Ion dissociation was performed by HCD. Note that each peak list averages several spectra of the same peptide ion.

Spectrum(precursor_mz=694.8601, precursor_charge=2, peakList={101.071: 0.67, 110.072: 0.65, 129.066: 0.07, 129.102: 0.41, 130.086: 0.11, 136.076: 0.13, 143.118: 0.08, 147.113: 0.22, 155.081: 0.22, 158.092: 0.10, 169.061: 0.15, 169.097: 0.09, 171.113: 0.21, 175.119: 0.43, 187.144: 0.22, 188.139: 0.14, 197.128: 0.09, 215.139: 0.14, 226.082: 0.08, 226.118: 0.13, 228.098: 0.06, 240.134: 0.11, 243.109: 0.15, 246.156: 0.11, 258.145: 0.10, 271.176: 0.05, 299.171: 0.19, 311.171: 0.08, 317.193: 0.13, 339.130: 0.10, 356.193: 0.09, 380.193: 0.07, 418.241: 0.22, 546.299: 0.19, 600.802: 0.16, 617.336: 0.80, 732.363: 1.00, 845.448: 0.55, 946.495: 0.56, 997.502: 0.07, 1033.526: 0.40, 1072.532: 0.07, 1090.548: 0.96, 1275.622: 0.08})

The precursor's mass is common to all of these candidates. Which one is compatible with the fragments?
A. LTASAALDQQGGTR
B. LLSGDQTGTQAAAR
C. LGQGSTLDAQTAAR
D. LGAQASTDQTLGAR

Best fit: C
Matched fragment ions of the b and y series: 3 for A, 6 for B, 16 for C and 4 for D.

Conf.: 0.99
Peaks accounted for: 732.363: y7, 1090.548: y11, 617.336: y6, 101.071: imm Q, 946.495: y9, 845.448: y8, 175.119: y1, 1033.526: y10, 187.144: int TL-CO, 418.241: y4, 171.113: b2, 546.299: y5, 299.171: b3, 600.802: y12-H2O++, 243.109: int GQG, 215.139: int TL, 317.193: y3, 246.156: y2, 158.092: y1-NH3, 356.193: b4, 197.128: int TL-H2O, 1275.622: y13, 143.118: a2, 1072.532: b11, 271.176: a3